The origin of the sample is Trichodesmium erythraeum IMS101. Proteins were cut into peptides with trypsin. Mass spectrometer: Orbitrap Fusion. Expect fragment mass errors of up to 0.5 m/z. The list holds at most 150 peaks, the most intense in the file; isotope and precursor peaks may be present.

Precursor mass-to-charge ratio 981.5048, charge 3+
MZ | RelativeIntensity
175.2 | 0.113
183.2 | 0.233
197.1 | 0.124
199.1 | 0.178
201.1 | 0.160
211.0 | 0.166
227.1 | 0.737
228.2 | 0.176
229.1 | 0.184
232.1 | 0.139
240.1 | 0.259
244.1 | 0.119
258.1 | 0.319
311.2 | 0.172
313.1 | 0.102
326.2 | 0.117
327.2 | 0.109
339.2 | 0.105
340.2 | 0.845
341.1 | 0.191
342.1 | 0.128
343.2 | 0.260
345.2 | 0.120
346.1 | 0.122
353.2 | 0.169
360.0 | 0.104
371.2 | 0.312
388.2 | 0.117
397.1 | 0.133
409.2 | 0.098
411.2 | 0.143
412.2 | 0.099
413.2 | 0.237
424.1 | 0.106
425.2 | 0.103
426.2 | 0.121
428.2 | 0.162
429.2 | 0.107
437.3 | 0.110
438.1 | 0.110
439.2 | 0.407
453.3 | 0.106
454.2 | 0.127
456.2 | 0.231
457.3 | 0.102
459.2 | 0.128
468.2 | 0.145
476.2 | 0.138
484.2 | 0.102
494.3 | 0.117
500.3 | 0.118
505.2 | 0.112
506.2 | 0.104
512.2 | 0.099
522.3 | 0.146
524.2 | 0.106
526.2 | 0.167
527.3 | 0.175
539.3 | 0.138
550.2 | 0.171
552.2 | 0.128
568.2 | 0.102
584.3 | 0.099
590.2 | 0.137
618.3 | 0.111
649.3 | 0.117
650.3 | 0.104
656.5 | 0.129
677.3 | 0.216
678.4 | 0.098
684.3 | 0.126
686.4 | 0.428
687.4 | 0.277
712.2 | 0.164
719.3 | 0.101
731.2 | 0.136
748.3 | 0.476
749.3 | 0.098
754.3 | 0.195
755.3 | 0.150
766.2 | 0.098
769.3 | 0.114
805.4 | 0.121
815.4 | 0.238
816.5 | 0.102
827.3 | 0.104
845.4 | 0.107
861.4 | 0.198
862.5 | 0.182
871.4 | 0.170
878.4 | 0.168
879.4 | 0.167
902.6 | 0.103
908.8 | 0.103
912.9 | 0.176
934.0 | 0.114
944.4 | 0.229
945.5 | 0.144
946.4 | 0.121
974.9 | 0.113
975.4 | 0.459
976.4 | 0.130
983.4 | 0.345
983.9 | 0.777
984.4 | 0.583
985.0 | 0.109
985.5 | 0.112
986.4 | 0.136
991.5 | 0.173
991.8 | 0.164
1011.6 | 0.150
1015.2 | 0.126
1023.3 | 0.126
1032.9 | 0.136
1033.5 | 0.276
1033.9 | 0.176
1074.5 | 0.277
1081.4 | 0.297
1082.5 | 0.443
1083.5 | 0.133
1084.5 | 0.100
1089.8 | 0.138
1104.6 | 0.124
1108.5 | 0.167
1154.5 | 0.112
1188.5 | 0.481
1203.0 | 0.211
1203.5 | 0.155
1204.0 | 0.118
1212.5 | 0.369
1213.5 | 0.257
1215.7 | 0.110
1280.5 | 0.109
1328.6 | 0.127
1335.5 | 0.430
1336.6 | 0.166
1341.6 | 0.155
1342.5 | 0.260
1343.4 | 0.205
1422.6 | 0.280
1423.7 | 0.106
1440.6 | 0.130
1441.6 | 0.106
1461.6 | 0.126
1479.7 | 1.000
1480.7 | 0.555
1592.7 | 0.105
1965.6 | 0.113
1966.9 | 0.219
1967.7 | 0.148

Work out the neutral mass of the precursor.
Neutral mass: 2941.493 Da; formula: (m/z − 1.00728) × 3.

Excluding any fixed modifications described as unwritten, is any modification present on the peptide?
No, none to report.

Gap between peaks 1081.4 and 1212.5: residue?
The two peaks differ by 131.1; this matches methionine (M), residue mass 131.0.

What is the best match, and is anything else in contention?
{"LSQPLPEIVPAEDIVEMHEEPLMAVR": "secure, 99%"}

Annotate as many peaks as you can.
983.9 (y17++); 748.3 (b7-NH3); 975.4 (precursor-H2O+++); 1335.5 (b24++); 686.4 (y6); 1212.5 (y10); 1081.4 (y9); 1422.6 (y12-H2O); 1074.5 (b10); 1213.5 (y10 13C); 815.4 (y7); 944.4 (y8); 861.4 (b8-NH3); 311.2 (b3-H2O); 878.4 (b8); 201.1 (b2); 1341.6 (y11); 945.5 (y8 13C); 476.2 (y4); 539.3 (b5); 1032.9 (y18++); 1440.6 (y12); 426.2 (b4); 345.2 (y3); 175.2 (y1); 618.3 (b6-H2O); 1441.6 (y12 13C); 1423.7 (y12-H2O 13C); 816.5 (y7 13C); 749.3 (b7-NH3 13C)

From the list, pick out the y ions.
y1, y3, y4, y6, y7, y8, y9, y10, y11, y12, y17 and y18.

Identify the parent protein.
Phosphate acyltransferase (plsX, Q114K1), residues 54 to 79.

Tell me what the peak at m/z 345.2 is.
It is y3 at m/z 345.2: the last 3 residues (AVR), charge 1+.